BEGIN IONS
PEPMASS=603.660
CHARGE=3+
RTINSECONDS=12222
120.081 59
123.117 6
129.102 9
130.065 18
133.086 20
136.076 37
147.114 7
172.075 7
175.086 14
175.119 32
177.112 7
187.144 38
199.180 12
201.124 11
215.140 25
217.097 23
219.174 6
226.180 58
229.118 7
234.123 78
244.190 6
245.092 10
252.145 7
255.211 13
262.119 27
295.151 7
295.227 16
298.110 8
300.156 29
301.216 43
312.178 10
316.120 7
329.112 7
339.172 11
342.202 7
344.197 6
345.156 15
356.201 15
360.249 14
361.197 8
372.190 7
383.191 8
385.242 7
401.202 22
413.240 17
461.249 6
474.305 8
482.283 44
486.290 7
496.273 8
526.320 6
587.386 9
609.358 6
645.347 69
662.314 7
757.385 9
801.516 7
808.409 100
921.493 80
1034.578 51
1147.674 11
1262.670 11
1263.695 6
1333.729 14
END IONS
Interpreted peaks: y1 at 175.119 | y2 at 312.178 | y4 at 482.283 | y5 at 645.347 | y6 at 808.409 | y7 at 921.493 | y7²⁺ at 461.249 | y8 at 1034.578 | y11 at 1333.729 | b2 at 262.119 | b6 at 662.314 | y2-NH3 at 295.151 | b2-NH3 at 245.092 | b3-H2O at 345.156 | b7-H2O at 757.385 | a2 at 234.123 | internal-TL-CO at 187.144 | internal-DI-CO at 201.124 | internal-TL at 215.140 | internal-DI at 229.118 | internal-LAD at 300.156 | internal-DIL at 342.202 | internal-TLAD at 401.202 | internal-LADI at 413.240 | immonium F at 120.081 | immonium Y at 136.076
Match: NFTLADILLYYGLHR
Probability: 99%
Also possible: n/a
Elemental formula: C86H129N21O22
Matched intensity: 64%
Species: Homo sapiens
Neutral mass: 1807.958 Da
Order not shown by the fragments: N1-F2, T3-L4, A5-D6, G12-L13

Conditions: The sample analysed here came from Homo sapiens. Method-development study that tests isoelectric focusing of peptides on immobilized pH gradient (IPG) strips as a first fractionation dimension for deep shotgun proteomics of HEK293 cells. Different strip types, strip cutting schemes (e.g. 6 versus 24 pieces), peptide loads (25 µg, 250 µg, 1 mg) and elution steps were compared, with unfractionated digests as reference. Sample conditions: run type: fraction series; strain: HEK293; material: cells; dose: 250 µg peptide; fraction: 06. MS2 fragmentation method: HCD.